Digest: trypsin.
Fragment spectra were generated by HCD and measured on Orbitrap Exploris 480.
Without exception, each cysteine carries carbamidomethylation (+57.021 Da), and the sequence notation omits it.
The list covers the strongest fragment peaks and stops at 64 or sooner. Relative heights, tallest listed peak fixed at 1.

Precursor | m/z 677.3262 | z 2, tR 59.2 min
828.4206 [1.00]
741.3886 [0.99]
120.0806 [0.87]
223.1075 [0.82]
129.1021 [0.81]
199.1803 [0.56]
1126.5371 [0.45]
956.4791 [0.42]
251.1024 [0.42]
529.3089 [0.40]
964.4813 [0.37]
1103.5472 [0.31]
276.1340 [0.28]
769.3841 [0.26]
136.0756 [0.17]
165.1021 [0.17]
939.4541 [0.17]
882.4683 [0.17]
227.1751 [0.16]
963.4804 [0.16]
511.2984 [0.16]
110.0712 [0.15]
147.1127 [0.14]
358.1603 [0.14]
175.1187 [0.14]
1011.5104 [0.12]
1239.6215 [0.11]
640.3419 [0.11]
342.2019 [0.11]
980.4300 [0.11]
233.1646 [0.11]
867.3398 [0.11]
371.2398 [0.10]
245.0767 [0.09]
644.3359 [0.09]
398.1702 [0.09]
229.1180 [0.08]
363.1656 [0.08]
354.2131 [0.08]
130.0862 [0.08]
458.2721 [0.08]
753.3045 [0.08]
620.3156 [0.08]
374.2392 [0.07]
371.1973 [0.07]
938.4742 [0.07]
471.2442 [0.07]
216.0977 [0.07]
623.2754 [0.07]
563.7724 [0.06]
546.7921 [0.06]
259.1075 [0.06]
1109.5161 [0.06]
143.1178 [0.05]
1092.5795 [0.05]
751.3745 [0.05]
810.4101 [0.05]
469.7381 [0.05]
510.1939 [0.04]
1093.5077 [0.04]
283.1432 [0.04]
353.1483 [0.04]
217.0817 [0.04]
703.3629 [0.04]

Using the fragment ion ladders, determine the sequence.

Taking the precursor at m/z 677.3262 with its charge of 2+, we get a neutral mass of 1352.638 Da.

y ions in order from the C-terminus, measured from water plus a proton (19.018):
y1 175.1187: +156.1009 = R
y3 371.2398: +196.1211 = perhaps P + V (order unknown)
y4 458.2721: +87.0323 = S
y5 529.3089: +71.0368 = A
y6 644.3359: +115.0270 = D
y7 741.3886: +97.0527 = P
y8 828.4206: +87.0320 = S
y9 956.4791: +128.0585 = Q
y10 1103.5472: +147.0681 = F
Step from the last y ion to MH+: 250.10 = perhaps S + Y (order unknown)

b ions in order from the N-terminus, measured from a proton (1.007):
b2 251.1024: +250.0951 = perhaps S + Y (order unknown)
b3 398.1702: +147.0678 = F

Putting the steps together: [250.0951 Da]FQSPDAS[196.1211 Da]R. This is not a full sequence.

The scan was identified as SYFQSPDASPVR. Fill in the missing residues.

SY weighs 250.095, for the gap of 250.0951.
PV weighs 196.121, for the gap of 196.1211.
Its calculated mass is 1352.636 Da, and the precursor gives 1352.638.

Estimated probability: 99%
Peak labels:
imm(F)	120.08
imm(Y)	136.08
y1	175.12
int(QS)	216.10
a2	223.11
b2	251.10
int(FQ)	276.13
y3-NH3	354.21
int(FQS)	363.17
y7²⁺	371.20
y3	371.24
b3	398.17
y4	458.27
y9-H2O²⁺	469.74
y5-H2O	511.30
y5	529.31
y6	644.34
y7	741.39
y8-H2O	810.41
y8	828.42
y9-H2O	938.47
y9-NH3	939.45
y9	956.48
y10	1103.55